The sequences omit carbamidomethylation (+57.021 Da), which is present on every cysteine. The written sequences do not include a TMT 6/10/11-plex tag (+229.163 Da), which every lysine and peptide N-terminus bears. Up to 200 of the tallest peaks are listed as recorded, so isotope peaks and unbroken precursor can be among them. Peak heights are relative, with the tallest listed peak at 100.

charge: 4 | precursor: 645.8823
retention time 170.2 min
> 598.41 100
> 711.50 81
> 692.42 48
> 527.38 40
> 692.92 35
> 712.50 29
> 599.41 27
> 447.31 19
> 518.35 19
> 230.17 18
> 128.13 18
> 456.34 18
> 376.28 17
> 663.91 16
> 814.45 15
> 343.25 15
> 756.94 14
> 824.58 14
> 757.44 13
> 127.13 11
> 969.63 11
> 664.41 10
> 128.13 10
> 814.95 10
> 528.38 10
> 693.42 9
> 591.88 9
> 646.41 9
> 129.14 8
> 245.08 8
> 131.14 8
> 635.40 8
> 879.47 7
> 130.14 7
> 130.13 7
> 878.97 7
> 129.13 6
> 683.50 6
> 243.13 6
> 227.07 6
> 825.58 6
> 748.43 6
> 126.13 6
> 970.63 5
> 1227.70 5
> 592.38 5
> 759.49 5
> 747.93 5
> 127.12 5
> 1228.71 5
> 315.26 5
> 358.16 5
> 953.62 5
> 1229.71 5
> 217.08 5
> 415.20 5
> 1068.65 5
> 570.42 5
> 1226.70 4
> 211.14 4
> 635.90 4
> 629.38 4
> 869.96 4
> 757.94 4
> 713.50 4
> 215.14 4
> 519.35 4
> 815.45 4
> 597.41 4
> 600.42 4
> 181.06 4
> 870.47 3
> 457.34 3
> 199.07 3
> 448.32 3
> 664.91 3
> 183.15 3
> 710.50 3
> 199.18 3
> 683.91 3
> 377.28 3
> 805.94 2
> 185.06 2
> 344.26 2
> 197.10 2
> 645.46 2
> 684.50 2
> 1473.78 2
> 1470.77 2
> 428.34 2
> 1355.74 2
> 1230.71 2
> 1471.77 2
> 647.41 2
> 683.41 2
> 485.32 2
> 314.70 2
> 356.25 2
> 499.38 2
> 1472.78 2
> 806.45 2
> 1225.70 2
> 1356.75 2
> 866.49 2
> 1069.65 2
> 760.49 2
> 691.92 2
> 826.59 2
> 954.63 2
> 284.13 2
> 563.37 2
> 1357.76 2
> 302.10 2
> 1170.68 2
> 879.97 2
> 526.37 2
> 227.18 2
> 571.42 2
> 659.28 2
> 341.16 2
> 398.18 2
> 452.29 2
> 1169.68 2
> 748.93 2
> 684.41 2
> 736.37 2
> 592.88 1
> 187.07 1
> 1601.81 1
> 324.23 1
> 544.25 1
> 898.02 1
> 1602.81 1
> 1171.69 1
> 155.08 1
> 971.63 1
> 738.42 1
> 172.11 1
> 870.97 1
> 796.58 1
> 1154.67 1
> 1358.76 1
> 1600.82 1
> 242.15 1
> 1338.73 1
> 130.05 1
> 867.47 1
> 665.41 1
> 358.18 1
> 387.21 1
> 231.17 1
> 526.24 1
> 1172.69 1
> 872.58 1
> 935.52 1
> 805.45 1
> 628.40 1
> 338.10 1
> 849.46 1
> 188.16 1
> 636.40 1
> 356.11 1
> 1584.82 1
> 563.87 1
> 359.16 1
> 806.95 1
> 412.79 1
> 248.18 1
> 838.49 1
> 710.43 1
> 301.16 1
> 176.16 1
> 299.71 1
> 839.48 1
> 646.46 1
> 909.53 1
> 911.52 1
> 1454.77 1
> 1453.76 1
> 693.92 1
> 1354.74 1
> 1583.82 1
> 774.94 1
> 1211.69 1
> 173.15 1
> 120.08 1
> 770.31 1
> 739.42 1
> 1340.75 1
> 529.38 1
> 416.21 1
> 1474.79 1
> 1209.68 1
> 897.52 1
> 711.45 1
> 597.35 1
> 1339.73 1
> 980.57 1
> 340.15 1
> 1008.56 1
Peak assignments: y1 +K = 376.28; y2 +A = 447.31; y3 +A = 518.35; y5 +LQ = 759.49; y6 +L = 872.58; y7 +P = 969.63; y7(2+) = 485.32; y8(2+) +R = 563.37; y9(2+) +G = 591.88; y10(2+) +S = 635.40; y11(2+) +G = 663.91; y12(2+) +G = 692.42; y13(2+) +E = 756.94; y14(2+) +D = 814.45; y15(2+) +E = 878.97; y16(2+) +L = 935.52; b1 +L = 343.25; b2 +L = 456.34; b3 +A = 527.38; b4 +A = 598.41; b5 +L = 711.50; b6 +L = 824.58; b7 +E = 953.62; b8 +D = 1068.65; b16(2+) = 911.52; y4-H2O = 628.40; y4-NH3 = 629.38; y12-H2O(2+) = 683.41; y12-NH3(2+) = 683.91; y13-H2O(2+) = 747.93; y14-H2O(2+) = 805.45; y14-NH3(2+) = 805.94; y15-H2O(2+) = 869.96; a1 = 315.26; a2 = 428.34; a3 = 499.38; a4 = 570.42; a5 = 683.50; a6 = 796.58; PL-CO internal = 183.15; EG internal = 187.07; LL-CO internal = 199.18; PL internal = 211.14; LE-CO internal = 215.14; ED-CO internal = 217.08; ED-H2O internal = 227.07; LL internal = 227.18; LQ internal = 242.15; LE internal = 243.13; ED internal = 245.08; SGR internal = 301.16; DEG internal = 302.10; PLL internal = 324.23; LED-H2O internal = 340.15; LED internal = 358.16; GSGR internal = 358.18; PLLQ internal = 452.29; cleaved tag = 230.17; reporter = 126.13; reporter = 127.12; reporter = 127.13; reporter = 128.13; reporter = 128.13; reporter = 129.13; reporter = 129.14; reporter = 130.13; reporter = 130.14; reporter = 131.14; cleaved tag 13C = 231.17; b1 13C = 344.26; LED internal 13C = 359.16; y1 13C = 377.28; y2 13C = 448.32; b2 13C = 457.34; y3 13C = 519.35; b3 13C = 528.38; b3 13C2 = 529.38; y8(2+) 13C = 563.87; a4 13C = 571.42; y9(2+) 13C = 592.38; y9(2+) 13C2 = 592.88; b4 13C = 599.41; b4 13C2 = 600.42; y10(2+) 13C = 635.90; y10(2+) 13C2 = 636.40; y11(2+) 13C = 664.41; y11(2+) 13C2 = 664.91; y11(2+) 13C3 = 665.41; y12-NH3(2+) 13C = 684.41; a5 13C = 684.50; y12(2+) 13C = 692.92; y12(2+) 13C2 = 693.42; y12(2+) 13C3 = 693.92; b5 13C = 712.50; b5 13C2 = 713.50; y13-H2O(2+) 13C = 748.43; y13-H2O(2+) 13C2 = 748.93; y13(2+) 13C = 757.44; y13(2+) 13C2 = 757.94; y5 13C = 760.49; y14-NH3(2+) 13C = 806.45; y14-NH3(2+) 13C2 = 806.95; y14(2+) 13C = 814.95; y14(2+) 13C2 = 815.45; b6 13C = 825.58; b6 13C2 = 826.59; y15-H2O(2+) 13C = 870.47; y15-H2O(2+) 13C2 = 870.97; y15(2+) 13C = 879.47; y15(2+) 13C2 = 879.97; b7 13C = 954.63; y7 13C = 970.63; y7 13C2 = 971.63; b8 13C = 1069.65
Best candidate: LLAALLEDEGGSGRPLLQAAK (confident, 99%)
Mods: only the fixed ones | Chemical formula: C109[13C]8H200N28[15N]2O34 | Monoisotopic mass: 2579.5052 Da | Matched intensity: 86% | Bond coverage: 19 of 20 | Protein match: Talin-1 (TLN1, Q9Y490) | Protein positions: 593-613 | Neutral mass: 2579.500 Da | Residues whose order the peaks leave open: L17-Q18

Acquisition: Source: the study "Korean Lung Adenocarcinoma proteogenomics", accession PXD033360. Source species: Homo sapiens. Recorded for this sample: material: lung tissue; clinical group: never-smoker lung adenocarcinoma without EGFR or ALK alteration; extract: tryptic peptides, high-pH reversed-phase fraction, global proteome; fraction: 21. Enzyme: trypsin. For these measurements the instrument was Q Exactive and fragmentation was done by HCD.